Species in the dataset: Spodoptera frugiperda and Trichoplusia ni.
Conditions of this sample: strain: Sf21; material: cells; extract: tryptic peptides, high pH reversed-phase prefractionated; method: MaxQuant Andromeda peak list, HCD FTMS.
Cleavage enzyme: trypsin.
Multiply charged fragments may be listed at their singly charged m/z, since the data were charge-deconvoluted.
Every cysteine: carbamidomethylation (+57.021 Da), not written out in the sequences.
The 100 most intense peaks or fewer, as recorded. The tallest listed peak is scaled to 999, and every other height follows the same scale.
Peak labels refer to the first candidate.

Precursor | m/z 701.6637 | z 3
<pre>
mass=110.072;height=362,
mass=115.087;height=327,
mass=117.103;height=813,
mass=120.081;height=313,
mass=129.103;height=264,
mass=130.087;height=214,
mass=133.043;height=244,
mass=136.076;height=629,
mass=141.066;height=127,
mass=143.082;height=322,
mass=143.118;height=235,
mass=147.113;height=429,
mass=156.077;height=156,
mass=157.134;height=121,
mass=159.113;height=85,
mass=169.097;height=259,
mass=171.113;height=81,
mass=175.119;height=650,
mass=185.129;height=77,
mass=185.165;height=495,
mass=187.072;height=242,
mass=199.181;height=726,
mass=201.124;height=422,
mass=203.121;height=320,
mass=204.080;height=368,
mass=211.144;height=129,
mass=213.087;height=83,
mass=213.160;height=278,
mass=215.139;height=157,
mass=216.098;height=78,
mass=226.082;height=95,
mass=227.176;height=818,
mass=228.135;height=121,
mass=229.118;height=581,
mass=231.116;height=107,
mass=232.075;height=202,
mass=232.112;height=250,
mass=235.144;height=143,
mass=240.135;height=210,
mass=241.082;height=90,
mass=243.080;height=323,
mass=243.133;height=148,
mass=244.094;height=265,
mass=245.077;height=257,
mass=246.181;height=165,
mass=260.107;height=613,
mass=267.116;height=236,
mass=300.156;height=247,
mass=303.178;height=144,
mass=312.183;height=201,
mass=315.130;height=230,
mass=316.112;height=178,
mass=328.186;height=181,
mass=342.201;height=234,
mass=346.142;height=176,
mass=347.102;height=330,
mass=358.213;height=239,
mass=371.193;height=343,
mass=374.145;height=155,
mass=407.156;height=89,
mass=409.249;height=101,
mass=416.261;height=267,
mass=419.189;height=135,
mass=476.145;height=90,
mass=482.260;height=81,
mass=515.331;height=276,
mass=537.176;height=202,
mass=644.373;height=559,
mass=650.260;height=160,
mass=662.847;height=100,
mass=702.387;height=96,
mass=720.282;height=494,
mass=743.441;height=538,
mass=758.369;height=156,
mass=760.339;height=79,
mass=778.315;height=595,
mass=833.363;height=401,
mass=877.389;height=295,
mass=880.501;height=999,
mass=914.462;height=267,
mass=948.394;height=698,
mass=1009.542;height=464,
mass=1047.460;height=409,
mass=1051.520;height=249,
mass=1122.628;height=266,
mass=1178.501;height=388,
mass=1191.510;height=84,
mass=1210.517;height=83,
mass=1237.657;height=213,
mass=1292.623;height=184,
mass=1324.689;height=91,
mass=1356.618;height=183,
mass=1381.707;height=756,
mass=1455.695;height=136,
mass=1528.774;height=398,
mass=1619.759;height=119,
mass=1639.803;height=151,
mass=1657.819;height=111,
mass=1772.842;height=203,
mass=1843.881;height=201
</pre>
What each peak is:
| m/z | ion |
|---|---|
| 175.119 | y1 |
| 303.178 | y2 |
| 416.261 | y3 |
| 515.331 | y4 |
| 644.373 | y5 |
| 743.441 | y6 |
| 880.501 | y7 |
| 1009.542 | y8 |
| 1122.628 | y9 |
| 1237.657 | y10 |
| 1324.689 | y11 |
| 662.847 | y11²⁺ |
| 1381.707 | y12 |
| 1528.774 | y13 |
| 1657.819 | y14 |
| 1772.842 | y15 |
| 1843.881 | y16 |
| 260.107 | b2 |
| 1639.803 | y14-H2O |
| 232.112 | a2 |
| 316.112 | internal-ADE |
| 328.186 | internal-VEV |
| 342.201 | internal-EVL |
| 347.102 | internal-CAD |
| 407.156 | internal-FGSD |
| 476.145 | internal-CADE |
| 110.072 | imm H |
| 120.081 | imm F |
| 133.043 | imm C(cam) |
Rank 1: VCADEFGSDLEHVEVLQR
Estimated confidence: very high
Molecular formula: C89H139N25O32S
Calculated monoisotopic mass: 2101.9739 Da
Precursor error: -2.2 ppm
Share of listed intensity explained: 34%
Cleavages seen: 16 of 17
Termini: one end was not made by the enzyme
Stretches of unproven order: V1-C2